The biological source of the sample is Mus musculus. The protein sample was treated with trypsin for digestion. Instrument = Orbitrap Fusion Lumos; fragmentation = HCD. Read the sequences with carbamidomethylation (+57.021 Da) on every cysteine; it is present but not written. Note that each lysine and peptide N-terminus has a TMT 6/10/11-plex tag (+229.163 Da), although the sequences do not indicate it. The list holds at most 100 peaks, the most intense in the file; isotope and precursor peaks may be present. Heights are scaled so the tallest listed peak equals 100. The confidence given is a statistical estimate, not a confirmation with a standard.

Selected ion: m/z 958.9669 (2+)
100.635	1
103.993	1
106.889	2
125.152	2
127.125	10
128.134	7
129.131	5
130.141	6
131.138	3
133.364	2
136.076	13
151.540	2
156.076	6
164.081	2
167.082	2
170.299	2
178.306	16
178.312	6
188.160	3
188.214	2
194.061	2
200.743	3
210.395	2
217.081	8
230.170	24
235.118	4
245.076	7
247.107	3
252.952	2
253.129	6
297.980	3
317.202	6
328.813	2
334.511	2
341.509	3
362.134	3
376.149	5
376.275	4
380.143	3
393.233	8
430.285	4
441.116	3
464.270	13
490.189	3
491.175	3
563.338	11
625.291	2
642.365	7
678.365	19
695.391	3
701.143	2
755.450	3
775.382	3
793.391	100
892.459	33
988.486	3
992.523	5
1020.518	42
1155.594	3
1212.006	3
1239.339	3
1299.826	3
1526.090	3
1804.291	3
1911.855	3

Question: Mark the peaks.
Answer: 127.13 is tag reporter, 128.13 is tag reporter, 129.13 is tag reporter, 130.14 is tag reporter, 131.14 is tag reporter, 136.08 is imm(Y), 217.08 is internal TD, 230.17 is tag ion, 245.08 is internal DE, 362.13 is internal YTD-H2O, 380.14 is internal YTD, 393.23 is b1+, 464.27 is b2+, 563.34 is b3+, 678.37 is b4+, 775.38 is b5-H2O+, 793.39 is b5+, 892.46 is b6+, 992.52 is a7+, 1020.52 is b7+

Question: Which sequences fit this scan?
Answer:
* YAVDDVQYTDEIASV	98%